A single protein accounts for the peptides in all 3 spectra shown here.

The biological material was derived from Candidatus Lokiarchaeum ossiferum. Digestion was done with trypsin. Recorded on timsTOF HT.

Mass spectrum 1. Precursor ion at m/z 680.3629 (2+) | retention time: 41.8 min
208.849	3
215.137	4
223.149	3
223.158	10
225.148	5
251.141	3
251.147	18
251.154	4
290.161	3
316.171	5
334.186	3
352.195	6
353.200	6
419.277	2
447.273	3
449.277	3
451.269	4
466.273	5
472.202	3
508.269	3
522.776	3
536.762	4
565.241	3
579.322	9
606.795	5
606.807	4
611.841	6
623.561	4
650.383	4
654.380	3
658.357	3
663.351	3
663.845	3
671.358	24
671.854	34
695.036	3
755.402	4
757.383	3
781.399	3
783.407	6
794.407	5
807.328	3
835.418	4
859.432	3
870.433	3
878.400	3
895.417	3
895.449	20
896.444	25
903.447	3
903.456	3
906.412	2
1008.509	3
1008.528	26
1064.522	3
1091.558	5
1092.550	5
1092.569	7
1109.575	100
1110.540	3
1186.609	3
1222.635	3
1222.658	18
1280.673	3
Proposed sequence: HITINSWGYIR (near certain)
Marked peaks:
| m/z | ion |
|---|---|
| 451.269 | y3 |
| 781.399 | y6 |
| 895.449 | y7 |
| 1008.528 | y8 |
| 1109.575 | y9 |
| 1222.658 | y10 |
| 611.841 | y10^2+ |
| 251.147 | b2 |
| 352.195 | b3 |
| 579.322 | b5 |
| 290.161 | b5^2+ |
| 536.762 | b9^2+ |
| 878.400 | y7-NH3 |
| 1091.558 | y9-H2O |
| 1092.550 | y9-NH3 |
| 334.186 | b3-H2O |
| 447.273 | b4-H2O |
| 835.418 | b7-NH3 |
| 223.158 | a2 |
| 671.358 | prec-H2O^2+ |
| 671.854 | prec-NH3^2+ |

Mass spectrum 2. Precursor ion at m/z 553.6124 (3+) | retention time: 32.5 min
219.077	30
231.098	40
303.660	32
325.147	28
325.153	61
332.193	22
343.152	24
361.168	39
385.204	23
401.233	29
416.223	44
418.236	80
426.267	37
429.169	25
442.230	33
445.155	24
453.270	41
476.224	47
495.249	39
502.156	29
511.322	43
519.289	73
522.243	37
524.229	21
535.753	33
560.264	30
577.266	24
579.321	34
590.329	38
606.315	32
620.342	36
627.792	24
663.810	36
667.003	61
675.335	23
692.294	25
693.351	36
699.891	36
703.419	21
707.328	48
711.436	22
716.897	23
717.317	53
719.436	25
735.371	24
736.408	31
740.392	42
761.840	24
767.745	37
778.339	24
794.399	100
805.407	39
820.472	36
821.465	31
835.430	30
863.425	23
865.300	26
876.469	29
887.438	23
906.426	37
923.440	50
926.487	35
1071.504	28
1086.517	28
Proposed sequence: TATSIVYETSSTGVSR (near certain)
Marked peaks:
| m/z | ion |
|---|---|
| 418.236 | y4 |
| 519.289 | y5 |
| 606.315 | y6 |
| 303.660 | y6^2+ |
| 693.351 | y7 |
| 794.399 | y8 |
| 923.440 | y9 |
| 1086.517 | y10 |
| 361.168 | b4 |
| 675.335 | y7-H2O |
| 906.426 | y9-NH3 |
| 735.371 | y14-NH3^2+ |

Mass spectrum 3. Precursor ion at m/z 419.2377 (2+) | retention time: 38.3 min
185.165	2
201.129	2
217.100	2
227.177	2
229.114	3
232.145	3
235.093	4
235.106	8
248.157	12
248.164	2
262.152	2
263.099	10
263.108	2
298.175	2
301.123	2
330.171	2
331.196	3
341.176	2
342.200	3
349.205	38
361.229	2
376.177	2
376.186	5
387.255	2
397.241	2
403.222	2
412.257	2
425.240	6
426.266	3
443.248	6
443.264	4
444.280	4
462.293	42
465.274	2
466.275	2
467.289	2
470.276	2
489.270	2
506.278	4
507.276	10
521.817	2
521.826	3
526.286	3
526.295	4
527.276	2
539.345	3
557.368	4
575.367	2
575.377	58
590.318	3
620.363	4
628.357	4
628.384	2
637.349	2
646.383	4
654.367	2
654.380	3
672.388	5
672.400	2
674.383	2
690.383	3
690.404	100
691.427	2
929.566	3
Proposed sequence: FDILTTK (near certain)
Marked peaks:
| m/z | ion |
|---|---|
| 248.157 | y2 |
| 349.205 | y3 |
| 462.293 | y4 |
| 575.377 | y5 |
| 690.404 | y6 |
| 263.099 | b2 |
| 376.186 | b3 |
| 489.270 | b4 |
| 590.318 | b5 |
| 331.196 | y3-H2O |
| 444.280 | y4-H2O |
| 557.368 | y5-H2O |
| 672.388 | y6-H2O |
| 235.106 | a2 |
| 227.177 | int(IL) |
| 342.200 | int(DIL) |
| 443.248 | int(DILT) |

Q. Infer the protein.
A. Ribophorin 1 superfamily protein (NEF87_004444, A0ABY6HXA6).

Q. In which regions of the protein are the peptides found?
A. HITINSWGYIR (249-259), FDILTTK (367-373), TATSIVYETSSTGVSR (406-421).

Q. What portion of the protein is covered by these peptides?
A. A total of 34 of 616 residues (6%).